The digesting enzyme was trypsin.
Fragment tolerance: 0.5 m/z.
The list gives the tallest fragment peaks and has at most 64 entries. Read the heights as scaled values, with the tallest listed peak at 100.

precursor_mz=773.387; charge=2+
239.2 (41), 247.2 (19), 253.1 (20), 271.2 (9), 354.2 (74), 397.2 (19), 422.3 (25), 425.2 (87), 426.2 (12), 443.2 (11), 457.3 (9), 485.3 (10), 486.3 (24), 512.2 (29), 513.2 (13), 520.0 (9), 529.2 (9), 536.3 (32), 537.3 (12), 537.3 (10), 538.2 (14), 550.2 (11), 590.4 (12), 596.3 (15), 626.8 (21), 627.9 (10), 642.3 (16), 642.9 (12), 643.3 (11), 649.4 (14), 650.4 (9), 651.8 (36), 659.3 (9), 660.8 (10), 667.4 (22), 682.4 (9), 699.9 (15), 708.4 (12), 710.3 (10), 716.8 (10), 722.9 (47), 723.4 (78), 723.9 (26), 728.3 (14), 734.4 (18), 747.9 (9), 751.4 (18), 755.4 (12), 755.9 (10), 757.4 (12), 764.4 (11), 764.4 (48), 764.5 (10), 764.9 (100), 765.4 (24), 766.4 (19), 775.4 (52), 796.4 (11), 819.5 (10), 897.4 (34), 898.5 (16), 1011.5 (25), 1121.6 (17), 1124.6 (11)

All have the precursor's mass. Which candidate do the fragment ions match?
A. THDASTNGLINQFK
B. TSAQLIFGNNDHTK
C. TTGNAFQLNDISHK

A: THDASTNGLINQFK.

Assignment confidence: 0.99
Marked peaks:
b2	239.2
b3	354.2
a4	397.2
y3	422.3
b4	425.2
b4 iso1	426.2
b5	512.2
b5 iso1	513.2
y4	536.3
y4 iso1	537.3
y5	649.4
b7-17	710.3
y13(2+)	722.9
precursor-18(2+)	764.4
y7	819.5
b9	897.4
b9 iso1	898.5
y10	1121.6
b11	1124.6